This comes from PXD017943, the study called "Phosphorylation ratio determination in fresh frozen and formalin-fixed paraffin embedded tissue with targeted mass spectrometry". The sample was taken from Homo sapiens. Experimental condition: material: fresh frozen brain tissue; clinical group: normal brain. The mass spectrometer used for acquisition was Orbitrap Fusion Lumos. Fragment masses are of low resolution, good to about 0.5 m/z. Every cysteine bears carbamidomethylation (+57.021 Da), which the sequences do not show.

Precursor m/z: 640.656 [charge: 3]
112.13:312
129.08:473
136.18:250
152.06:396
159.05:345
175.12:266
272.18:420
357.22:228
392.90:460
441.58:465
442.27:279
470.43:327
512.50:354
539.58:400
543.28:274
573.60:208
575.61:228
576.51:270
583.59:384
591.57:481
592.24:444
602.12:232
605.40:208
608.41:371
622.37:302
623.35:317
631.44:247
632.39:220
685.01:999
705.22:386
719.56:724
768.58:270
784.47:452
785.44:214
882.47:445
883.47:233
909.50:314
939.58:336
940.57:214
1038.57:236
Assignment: unidentified
Precursor neutral mass: 1918.946 Da